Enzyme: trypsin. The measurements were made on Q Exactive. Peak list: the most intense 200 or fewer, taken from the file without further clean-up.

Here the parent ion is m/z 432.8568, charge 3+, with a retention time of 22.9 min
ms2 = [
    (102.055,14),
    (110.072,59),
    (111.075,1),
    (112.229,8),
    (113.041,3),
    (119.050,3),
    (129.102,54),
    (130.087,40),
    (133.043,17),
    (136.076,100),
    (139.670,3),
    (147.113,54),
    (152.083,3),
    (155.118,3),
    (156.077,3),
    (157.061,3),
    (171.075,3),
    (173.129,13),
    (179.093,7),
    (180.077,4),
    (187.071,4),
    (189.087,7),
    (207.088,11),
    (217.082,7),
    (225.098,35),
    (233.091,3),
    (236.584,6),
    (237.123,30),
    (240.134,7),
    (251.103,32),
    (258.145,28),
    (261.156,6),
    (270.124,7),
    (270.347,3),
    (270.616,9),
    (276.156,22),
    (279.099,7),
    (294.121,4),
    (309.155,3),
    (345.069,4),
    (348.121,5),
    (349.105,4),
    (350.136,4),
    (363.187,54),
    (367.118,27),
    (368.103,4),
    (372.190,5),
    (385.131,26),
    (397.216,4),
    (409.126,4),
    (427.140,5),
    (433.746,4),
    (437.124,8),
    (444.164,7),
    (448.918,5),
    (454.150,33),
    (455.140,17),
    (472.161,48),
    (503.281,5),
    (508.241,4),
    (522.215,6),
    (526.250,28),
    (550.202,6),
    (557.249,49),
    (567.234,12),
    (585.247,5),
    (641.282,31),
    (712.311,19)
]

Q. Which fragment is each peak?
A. imm Y 136.076 | imm H 110.072 | y_3 363.187 | y_1 147.113 | y_1-H2O 129.102 | a_5 557.249 | b_4 472.161 | y_1-NH3 130.087 | internal SH 225.098 | b_4-H2O 454.150 | internal YS 251.103 | y_5 641.282 | y_4 526.250 | y_2-H2O 258.145 | b_3-H2O 367.118 | b_3 385.131 | y_2 276.156 | y_6 712.311 | a_1 133.043 | imm E 102.055 | b_5-H2O 567.234 | internal SH-H2O 207.088 | internal SE 217.082 | a_4 444.164 | internal DY 279.099 | internal SE-CO 189.087 | b_4^2 236.584 | b_5 585.247 | y_4-H2O 508.241 | internal ADY 350.136 | internal AD 187.071 | internal YS-H2O 233.091 | imm H+i 111.075

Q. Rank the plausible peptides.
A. C[Carbamidomethyl]SHSIADYSEK (confident)

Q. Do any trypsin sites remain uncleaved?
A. No missed sites.

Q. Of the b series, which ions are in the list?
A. b3, b4 and b5.

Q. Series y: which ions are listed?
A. y1, y2, y3, y4, y5 and y6.